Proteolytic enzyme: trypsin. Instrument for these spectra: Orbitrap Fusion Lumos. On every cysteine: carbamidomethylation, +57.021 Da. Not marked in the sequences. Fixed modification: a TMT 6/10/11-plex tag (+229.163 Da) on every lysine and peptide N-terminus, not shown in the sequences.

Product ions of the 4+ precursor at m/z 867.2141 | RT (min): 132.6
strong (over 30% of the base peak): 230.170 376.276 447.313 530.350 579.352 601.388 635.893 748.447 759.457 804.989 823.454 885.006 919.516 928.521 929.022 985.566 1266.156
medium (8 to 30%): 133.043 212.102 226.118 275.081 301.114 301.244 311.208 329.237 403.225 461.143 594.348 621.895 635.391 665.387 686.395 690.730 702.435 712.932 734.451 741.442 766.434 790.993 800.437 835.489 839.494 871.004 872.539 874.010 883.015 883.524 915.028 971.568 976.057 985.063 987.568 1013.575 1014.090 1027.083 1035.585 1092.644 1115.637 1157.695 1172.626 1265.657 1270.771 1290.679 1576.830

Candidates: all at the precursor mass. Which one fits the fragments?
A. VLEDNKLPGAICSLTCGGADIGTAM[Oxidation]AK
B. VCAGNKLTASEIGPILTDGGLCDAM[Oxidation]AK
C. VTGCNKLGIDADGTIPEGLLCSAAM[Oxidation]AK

The answer is A. Ion types: b and y; matched: 22 for A, 8 for B and 6 for C.

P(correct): 0.99
Annotated peaks: 133.04 = immonium C(cam); 226.12 = int PGA; 230.17 = tag ion; 275.08 = int CGG; 301.11 = int GGAD; 301.24 = a1; 329.24 = b1; 376.28 = y1; 403.23 = y6-18^2; 447.31 = y2; 530.35 = y3-64; 579.35 = b6^2; 594.35 = y3; 601.39 = y4-64; 635.89 = b7^2; 665.39 = y4; 686.40 = b4; 702.44 = y5-64; 712.93 = b9^2; 748.45 = b10^2; 759.46 = y6-64; 766.43 = y5; 800.44 = b5; 804.99 = b11^2; 823.45 = y6; 872.54 = y7-64; 885.01 = b12^2; 919.52 = y7-17; 928.52 = b13^2; 929.02 = b13^2 isotope; 976.06 = b14-18^2; 985.06 = b14^2; 985.57 = b14^2 isotope; 987.57 = y8-64; 1027.08 = b15-17^2; 1035.59 = b15^2; 1157.70 = b6; 1172.63 = b18^2; 1265.66 = b20^2; 1266.16 = b20^2 isotope; 1270.77 = b7